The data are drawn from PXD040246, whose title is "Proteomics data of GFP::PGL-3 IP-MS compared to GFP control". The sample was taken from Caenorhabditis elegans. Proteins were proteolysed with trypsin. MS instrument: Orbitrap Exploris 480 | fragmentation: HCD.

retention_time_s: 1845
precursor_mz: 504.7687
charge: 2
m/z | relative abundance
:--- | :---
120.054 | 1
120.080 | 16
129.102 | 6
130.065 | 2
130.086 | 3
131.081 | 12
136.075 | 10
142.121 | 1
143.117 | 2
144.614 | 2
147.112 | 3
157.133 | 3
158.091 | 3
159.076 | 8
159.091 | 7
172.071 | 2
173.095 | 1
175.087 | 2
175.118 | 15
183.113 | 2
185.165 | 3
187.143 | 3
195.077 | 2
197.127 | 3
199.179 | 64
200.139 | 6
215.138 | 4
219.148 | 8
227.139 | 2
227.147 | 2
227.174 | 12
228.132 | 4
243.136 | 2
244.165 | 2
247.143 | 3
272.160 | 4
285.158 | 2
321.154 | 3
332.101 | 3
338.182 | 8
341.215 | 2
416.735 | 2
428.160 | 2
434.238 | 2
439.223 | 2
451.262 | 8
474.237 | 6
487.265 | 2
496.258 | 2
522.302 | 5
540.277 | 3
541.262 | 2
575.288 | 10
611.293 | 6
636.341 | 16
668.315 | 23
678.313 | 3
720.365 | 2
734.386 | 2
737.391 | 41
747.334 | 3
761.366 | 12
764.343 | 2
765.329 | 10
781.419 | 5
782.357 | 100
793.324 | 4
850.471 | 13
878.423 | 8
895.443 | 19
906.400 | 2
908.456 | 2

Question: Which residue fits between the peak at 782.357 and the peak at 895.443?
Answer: The difference is 113.086, which corresponds to leucine or isoleucine (L/I), residue mass 113.084.

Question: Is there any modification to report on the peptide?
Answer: Yes (carbamidomethylation on C5).

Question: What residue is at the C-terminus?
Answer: Arginine, R.

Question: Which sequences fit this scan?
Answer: LLNGC(cam)LYR (99%)

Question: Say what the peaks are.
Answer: 136.075 (imm Y), 158.091 (y1-NH3), 172.071 (int NG), 175.118 (y1), 199.179 (a2), 200.139 (int LN-CO), 227.174 (b2), 228.132 (int LN), 321.154 (y2-NH3), 332.101 (int NGC(cam)), 338.182 (y2), 341.215 (b3), 434.238 (y3-NH3), 451.262 (y3), 496.258 (p-NH3^2), 611.293 (y4), 668.315 (y5), 765.329 (y6-NH3), 782.357 (y6), 878.423 (y7-NH3), 895.443 (y7)